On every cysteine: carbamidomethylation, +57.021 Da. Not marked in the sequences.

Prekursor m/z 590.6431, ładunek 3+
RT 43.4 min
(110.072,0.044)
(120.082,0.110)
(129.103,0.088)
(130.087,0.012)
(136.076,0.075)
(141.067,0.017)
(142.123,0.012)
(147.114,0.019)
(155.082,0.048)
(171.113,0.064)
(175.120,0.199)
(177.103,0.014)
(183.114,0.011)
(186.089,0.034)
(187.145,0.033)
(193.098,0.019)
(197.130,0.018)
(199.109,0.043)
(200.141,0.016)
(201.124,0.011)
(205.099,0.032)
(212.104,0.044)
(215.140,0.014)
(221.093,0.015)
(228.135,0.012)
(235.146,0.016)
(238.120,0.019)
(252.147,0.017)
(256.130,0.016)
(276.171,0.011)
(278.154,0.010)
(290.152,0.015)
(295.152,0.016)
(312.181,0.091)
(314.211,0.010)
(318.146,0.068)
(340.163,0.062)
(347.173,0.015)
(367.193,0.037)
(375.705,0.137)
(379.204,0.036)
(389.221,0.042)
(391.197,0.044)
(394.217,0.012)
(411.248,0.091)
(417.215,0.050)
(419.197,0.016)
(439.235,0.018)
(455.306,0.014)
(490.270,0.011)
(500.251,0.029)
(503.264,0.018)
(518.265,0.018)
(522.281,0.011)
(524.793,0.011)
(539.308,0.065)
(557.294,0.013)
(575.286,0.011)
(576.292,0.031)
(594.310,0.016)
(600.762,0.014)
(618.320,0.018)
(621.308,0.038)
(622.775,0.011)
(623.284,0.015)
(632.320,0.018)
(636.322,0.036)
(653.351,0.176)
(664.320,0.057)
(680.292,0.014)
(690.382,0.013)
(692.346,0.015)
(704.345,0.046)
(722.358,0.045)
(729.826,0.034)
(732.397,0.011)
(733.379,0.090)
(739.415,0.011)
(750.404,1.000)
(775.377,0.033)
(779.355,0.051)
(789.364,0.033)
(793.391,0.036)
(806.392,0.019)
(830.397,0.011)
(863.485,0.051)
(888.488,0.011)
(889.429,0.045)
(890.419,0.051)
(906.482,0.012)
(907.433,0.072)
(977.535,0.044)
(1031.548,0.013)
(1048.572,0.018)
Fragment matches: 175.120 is y1+ +R; 312.181 is y2+ +H; 411.248 is y3+ +V; 539.308 is y4+ +Q; 653.351 is y5+ +N; 750.404 is y6+ +P; 375.705 is y6++; 863.485 is y7+ +L; 977.535 is y8+ +N; 1048.572 is y9+ +A; 524.793 is y9++; 199.109 is b2+ +TP; 256.130 is b3+ +G; 419.197 is b4+ +Y; 518.265 is b5+ +V; 575.286 is b6+ +G; 722.358 is b7+ +F; 793.391 is b8+ +A; 907.433 is b9+ +N; 295.152 is y2-NH3+; 394.217 is y3-NH3+; 522.281 is y4-NH3+; 636.322 is y5-NH3+; 733.379 is y6-NH3+; 367.193 is y6-NH3++; 1031.548 is y9-NH3+; 618.320 is y11-NH3++; 238.120 is b3-H2O+; 500.251 is b5-H2O+; 704.345 is b7-H2O+; 775.377 is b8-H2O+; 889.429 is b9-H2O+; 890.419 is b9-NH3+; 171.113 is a2+; 228.135 is a3+; 391.197 is a4+; 490.270 is a5+; 155.082 is int PG; 177.103 is int GF-CO; 186.089 is int AN; 193.098 is int GY-CO; 205.099 is int GF; 212.104 is int PN; 221.093 is int GY; 318.146 is int PGY; 340.163 is int PNQ; 417.215 is int PGYV; 439.235 is int NLPN; 576.292 is int PNQVH; 621.308 is int PGYVGF; 110.072 is Imm-H; 120.082 is Imm-F; 136.076 is Imm-Y
Top candidate: TPGYVGFANLPNQVHR
Chance of being right: 99%
Also possible: -
Mass error: +3.7 ppm
Bond coverage: 14 of 15
Species: Homo sapiens
Observed mass: 1768.907 Da

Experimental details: Sample species: Homo sapiens. Fragmentation was done with HCD.